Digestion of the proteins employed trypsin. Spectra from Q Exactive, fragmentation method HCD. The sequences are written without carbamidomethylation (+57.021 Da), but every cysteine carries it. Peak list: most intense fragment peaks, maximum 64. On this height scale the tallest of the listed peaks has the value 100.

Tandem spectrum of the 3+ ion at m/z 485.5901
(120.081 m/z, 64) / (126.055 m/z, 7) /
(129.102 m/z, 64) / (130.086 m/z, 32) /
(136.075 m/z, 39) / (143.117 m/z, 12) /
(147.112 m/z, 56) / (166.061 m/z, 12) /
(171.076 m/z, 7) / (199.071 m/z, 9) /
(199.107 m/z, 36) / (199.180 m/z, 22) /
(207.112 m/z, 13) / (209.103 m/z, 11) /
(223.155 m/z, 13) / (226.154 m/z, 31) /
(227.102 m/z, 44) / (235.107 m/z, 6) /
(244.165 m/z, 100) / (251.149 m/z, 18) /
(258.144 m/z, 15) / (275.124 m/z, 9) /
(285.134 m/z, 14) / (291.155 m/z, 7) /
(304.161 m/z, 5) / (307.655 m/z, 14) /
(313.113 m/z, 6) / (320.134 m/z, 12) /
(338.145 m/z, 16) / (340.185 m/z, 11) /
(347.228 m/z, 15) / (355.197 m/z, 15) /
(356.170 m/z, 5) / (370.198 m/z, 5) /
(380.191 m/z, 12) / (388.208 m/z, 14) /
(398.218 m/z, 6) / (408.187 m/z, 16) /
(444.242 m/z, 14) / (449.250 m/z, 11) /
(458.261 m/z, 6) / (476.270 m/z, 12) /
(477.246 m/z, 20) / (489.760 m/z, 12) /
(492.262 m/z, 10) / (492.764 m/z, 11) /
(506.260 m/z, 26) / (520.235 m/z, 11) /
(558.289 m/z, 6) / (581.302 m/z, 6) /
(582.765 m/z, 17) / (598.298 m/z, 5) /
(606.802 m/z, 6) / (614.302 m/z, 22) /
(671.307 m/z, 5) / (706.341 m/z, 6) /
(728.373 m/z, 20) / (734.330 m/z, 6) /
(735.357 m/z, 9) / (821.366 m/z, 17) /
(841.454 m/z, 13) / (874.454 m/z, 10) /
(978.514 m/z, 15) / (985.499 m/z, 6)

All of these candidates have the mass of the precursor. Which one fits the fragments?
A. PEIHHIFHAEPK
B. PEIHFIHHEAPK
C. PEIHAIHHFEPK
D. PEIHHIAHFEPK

Choose A, PEIHHIFHAEPK. How many b and y ions does each candidate match? 17 for A, 13 for B, 8 for C and 12 for D.

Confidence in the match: 99%
Marked peaks:
120.081  imm(F)
129.102  y1-H2O
130.086  y1-NH3
147.112  y1
199.107  a2
209.103  int. HA
223.155  int. IH-CO
226.154  y2-H2O
227.102  b2
244.165  y2
251.149  int. IH
275.124  int. HH
285.134  int. FH
291.155  y5++
307.655  b5++
320.134  int. HAE-H2O
338.145  int. HAE
340.185  b3
355.197  y3-H2O
356.170  int. FHA
380.191  int. EIH
388.208  int. IHH
398.218  int. HIF
444.242  y4
449.250  a4
477.246  b4
489.760  y8++
506.260  b8++
558.289  y9++
581.302  y5
614.302  b5
728.373  y6
841.454  y7
874.454  b7
978.514  y8